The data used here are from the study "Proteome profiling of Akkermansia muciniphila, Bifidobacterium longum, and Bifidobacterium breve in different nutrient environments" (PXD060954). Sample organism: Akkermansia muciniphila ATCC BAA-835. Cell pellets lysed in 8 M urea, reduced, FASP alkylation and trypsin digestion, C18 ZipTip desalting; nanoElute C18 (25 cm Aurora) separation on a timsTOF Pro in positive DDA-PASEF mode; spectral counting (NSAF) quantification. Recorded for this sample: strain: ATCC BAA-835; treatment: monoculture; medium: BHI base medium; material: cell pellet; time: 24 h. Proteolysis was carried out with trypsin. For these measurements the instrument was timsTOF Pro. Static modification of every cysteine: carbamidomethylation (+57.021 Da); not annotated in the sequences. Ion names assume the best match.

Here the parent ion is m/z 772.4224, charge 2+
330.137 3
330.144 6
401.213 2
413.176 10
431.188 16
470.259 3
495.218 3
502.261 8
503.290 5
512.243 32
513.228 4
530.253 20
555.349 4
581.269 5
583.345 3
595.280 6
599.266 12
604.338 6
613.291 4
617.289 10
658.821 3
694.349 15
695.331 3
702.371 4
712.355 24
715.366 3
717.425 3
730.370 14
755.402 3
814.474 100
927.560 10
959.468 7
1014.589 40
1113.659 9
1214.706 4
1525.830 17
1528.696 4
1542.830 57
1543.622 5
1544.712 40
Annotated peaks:
ion	m/z
y(4)	503.29
y(5)	604.34
y(6)	717.43
y(7)	814.47
y(8)	927.56
y(9)	1014.59
y(10)	1113.66
y(11)	1214.71
b(4)	330.14
b(5)	431.19
b(6)	530.25
b(7)	617.29
b(8)	730.37
b(5)-H2O	413.18
b(6)-H2O	512.24
b(6)-NH3	513.23
b(8)-H2O	712.36
a(6)	502.26
a(8)	702.37
Proposed peptides:
1) SGGQTVSIPLTQLSR: 0.99
Molecular formula: C65H114N20O23; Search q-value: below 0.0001; From protein: SLA1 homology domain-containing protein (Amuc_1423, B2UKX2); Position in protein: 62-76; Precursor neutral mass: 1542.830 Da